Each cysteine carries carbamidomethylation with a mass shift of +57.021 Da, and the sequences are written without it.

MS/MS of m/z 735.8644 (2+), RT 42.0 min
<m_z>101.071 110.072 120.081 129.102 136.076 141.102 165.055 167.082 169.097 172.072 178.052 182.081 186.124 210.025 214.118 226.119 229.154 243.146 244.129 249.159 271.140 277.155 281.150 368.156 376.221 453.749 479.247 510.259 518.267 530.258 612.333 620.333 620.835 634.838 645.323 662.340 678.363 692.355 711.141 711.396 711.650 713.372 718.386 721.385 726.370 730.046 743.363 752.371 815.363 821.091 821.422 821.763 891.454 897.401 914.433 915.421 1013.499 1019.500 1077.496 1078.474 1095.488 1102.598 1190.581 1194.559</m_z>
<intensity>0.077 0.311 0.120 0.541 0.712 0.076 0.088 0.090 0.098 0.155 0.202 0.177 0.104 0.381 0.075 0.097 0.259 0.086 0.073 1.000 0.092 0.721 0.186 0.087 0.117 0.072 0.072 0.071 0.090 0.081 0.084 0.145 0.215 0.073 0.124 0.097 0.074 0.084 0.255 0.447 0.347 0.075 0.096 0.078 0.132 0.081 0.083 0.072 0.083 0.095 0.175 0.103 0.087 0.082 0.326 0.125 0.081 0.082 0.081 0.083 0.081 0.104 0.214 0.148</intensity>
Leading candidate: IYVDKNSAQGNVY
Match probability: 0.99
PTMs: none
Calculated mass: 1469.7151 Da
Precursor mass error: -0.6 ppm
Matched intensity: 38%
Cleavages seen: 6 of 12
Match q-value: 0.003
Taxon: Homo sapiens
Termini: one end was not made by the enzyme
Residues whose order the peaks leave open: I1-Y2, D4-A8, G10-N11
Peak identities: 182.081 y1, 281.150 y2, 1095.488 y10, 1194.559 y11, 277.155 b2, 376.221 b3, 891.454 b8, 1019.500 b9, 510.259 b9^2+, 1190.581 b11, 645.323 b12^2+, 1077.496 y10-H2O, 1078.474 y10-NH3, 530.258 b10-NH3^2+, 249.159 a2, 271.140 int. GNV, 101.071 Imm-Q, 136.076 Imm-Y

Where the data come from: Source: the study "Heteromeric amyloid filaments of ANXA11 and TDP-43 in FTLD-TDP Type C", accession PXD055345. The sample is from Homo sapiens. The sample: material: prefrontal cortex, sarkosyl-insoluble filament extract; clinical group: FTLD-TDP type C; extract: sarkosyl-insoluble, chymotrypsin digest; fraction: 3. Digest: chymotrypsin. Which instrument and fragmentation? Q Exactive Plus and HCD.